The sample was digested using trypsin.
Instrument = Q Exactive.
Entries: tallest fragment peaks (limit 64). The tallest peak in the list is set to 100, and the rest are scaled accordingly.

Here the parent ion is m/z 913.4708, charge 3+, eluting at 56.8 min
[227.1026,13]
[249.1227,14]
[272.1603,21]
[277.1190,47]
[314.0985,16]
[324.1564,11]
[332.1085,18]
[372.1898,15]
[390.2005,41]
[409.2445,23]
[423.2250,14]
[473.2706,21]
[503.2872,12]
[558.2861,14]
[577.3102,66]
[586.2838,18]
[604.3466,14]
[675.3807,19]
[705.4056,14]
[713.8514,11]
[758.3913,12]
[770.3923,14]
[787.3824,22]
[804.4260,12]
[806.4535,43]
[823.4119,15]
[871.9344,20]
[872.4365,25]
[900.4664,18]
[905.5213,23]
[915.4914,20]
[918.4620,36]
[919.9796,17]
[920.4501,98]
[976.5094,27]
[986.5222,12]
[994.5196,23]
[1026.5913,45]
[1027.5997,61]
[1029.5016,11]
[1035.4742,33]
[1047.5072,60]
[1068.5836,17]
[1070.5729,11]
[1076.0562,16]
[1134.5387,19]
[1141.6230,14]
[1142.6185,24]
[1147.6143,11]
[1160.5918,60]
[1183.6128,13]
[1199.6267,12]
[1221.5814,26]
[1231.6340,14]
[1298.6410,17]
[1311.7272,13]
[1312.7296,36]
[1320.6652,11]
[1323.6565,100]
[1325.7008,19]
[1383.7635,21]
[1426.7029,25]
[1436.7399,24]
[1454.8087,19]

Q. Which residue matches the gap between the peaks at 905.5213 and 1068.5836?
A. A gap of 163.0623 fits tyrosine (Y), residue mass 163.0633.

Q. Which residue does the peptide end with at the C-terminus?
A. Arginine, i.e. R.

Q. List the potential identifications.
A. DSEIDKVLGLELGADDYVTKPFSAR
Match probability: 0.99
Next best: none found

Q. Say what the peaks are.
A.
y5	577.31
y7	806.45
y18++	976.51
y13	1426.70
y8	905.52
b7	787.38
b3	332.11
b8	900.47
y9	1068.58
y11	1298.64
y17++	919.98
b3-H2O	314.10
y6	705.41
y14++	770.39
y10	1183.61
b11	1199.63
y13++	713.85
b10	1070.57
y21++	1147.61
Looks chimeric with: SALVAAGLDPEGVVTVIGR, charge 2, m/z 912.52; its peaks: b3 272.16, y10 1026.59, y11 1141.62, y13 1311.73